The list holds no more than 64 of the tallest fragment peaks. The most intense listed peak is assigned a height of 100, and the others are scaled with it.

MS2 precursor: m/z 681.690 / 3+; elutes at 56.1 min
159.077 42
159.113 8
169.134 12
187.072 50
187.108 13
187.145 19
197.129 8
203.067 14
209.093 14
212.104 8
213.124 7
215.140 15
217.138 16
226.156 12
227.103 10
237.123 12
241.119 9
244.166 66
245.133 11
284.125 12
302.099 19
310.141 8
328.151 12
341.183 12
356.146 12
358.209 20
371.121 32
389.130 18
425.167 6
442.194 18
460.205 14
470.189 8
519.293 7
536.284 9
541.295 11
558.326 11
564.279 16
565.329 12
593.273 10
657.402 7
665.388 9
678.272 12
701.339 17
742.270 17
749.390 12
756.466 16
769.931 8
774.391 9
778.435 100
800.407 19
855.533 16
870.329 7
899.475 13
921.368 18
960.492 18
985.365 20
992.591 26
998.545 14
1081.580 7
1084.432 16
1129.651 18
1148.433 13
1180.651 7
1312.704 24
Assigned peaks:
mz,ion
244.166,y2 +PK
358.209,y3 +N
558.326,y5 +TV
756.466,y7 +VV
855.533,y8 +V
992.591,y9 +H
1129.651,y10 +H
565.329,y10++
665.388,y12++ +TV
778.435,y14++ +PE
187.072,b2 +GE
302.099,b3 +D
389.130,b4 +S
226.156,y2-H2O
341.183,y3-NH3
541.295,y5-NH3
371.121,b4-H2O
470.189,b5-H2O
159.077,a2
159.113,SV-CO internal
169.134,VP-CO internal
187.108,SV internal
197.129,VP internal
203.067,DS internal
209.093,PE-H2O internal
212.104,NP internal
227.103,PE internal
310.141,PET-H2O internal
328.151,PET internal
564.279,PETVH internal
701.339,PETVHH internal
Candidate: GEDSVPETVHHVVVTVNPK
Match confidence: 99%
Close rivals: n/a
Protein's organism: Danio rerio

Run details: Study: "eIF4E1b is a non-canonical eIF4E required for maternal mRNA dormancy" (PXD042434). Organism(s): Danio rerio. Cleaved with trypsin. The spectra were recorded with HCD fragmentation.